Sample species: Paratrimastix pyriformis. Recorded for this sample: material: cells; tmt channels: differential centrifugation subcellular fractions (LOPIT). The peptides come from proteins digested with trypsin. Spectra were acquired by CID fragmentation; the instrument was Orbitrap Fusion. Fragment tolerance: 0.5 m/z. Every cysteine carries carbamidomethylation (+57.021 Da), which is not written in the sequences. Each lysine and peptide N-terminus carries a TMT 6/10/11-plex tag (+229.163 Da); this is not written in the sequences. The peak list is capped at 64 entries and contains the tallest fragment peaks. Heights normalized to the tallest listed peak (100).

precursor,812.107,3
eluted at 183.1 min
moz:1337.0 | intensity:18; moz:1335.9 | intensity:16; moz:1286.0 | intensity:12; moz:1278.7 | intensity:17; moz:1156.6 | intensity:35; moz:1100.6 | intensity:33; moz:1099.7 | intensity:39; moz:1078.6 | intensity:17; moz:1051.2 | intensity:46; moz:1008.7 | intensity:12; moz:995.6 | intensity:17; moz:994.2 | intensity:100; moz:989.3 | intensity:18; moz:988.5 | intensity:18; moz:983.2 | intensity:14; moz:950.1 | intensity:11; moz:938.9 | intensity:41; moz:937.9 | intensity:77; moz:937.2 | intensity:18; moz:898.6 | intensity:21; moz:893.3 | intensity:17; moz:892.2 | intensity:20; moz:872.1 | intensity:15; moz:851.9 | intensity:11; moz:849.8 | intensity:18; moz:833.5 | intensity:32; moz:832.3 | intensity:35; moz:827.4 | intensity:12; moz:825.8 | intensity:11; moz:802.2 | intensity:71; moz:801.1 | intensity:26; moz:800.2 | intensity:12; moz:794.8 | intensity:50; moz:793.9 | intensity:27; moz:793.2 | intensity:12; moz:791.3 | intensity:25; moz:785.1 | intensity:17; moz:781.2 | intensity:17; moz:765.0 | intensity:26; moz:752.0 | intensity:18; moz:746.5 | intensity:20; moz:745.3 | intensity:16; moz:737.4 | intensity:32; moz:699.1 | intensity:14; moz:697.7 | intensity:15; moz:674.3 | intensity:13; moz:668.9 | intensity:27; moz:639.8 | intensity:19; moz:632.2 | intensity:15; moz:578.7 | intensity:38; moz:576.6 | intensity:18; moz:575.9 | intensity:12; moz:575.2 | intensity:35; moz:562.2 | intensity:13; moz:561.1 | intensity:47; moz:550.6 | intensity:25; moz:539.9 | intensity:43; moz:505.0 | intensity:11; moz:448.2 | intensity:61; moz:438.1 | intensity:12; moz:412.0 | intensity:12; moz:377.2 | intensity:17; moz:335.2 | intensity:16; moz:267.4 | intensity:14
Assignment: FMSLIADAAEGPAVSALLLCR, probability 0.99
Modifications: only the fixed ones
Molecular formula: C105[13C]4H181N26[15N]O31S2
Theoretical neutral mass: 2433.2963 Da
Matched intensity: 47%
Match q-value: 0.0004
Protein: Armadillo-type fold (PAPYR_6159, A0ABQ8UIE4)
Protein's organism: Paratrimastix pyriformis
Observed mass: 2433.299 Da
Stretches of unproven order: M2-A8, A9-E10, P12-V14, C20-R21
Ions assigned:
994.2 b18++
937.9 b17++
802.2 b14++
448.2 y3+
561.1 y4+
539.9 b8++
1099.7 y10+
578.7 y11++
832.3 y7+
1156.6 y11+
1100.6 y10+ isotope
550.6 y10++
639.8 b10++
1078.6 b8+
1278.7 b10+
377.2 b1+
335.2 y2+
745.3 y6+
872.1 b16-H2O++
562.2 y4+ isotope
674.3 y5+